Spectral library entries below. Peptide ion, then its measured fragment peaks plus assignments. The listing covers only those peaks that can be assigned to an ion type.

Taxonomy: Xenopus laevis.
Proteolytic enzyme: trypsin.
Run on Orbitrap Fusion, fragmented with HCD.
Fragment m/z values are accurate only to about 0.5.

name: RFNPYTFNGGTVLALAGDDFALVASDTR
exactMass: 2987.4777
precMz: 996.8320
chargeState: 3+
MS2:
129.1;16 [a1] 276.2;35 [y2 or a2] 418.2;18 [b3]
478.3;15 [y4] 549.2;44 [y5] 619.4;36 [b11-H2O++]
628.3;30 [b11++] 648.3;26 [y6] 678.0;21 [b12++]
725.6;15 [y14++ or b13-H2O++] 734.5;27 [b13++] 761.1;44 [y15++ or b14-H2O++]
769.7;21 [b14++] 947.9;13 [b18++] 979.4;26 [y9]
1094.6;21 [y10] 1209.6;20 [y11] 1237.6;19 [y24++ or b11-H2O]
1255.5;23 [b11] 1266.6;100 [y12] 1267.6;50 [y12 13C]
1337.7;62 [y13] 1338.7;28 [y13 13C] 1354.6;21 [b12]
1355.7;17 [b12 13C] 1450.7;14 [y14] 1521.8;17 [y15]
END
Confidence: confident, 99%

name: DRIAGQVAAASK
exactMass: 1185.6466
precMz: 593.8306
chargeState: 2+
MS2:
129.1;70 [y1-H2O] 147.2;47 [y1] 234.1;100 [y2]
255.0;17 [b2-NH3] 305.2;37 [y3] 370.8;36 [b7++]
376.2;34 [y4] 406.4;58 [b8++] 441.9;24 [b9++]
447.3;14 [y5] 536.5;68 [y11++] 585.0;54 [precursor-H2O++]
641.3;35 [b6] 642.3;12 [b6 13C] 712.3;15 [a7]
740.4;35 [b7] 741.4;17 [b7 13C] 783.4;18 [a8]
811.4;39 [b8] 812.4;21 [b8 13C] 854.4;15 [a9]
882.4;42 [b9] 883.4;25 [b9 13C] 953.5;55 [b10]
954.5;42 [b10 13C] 1040.5;24 [b11] 1041.5;19 [b11 13C]
END
Confidence: confident, 99%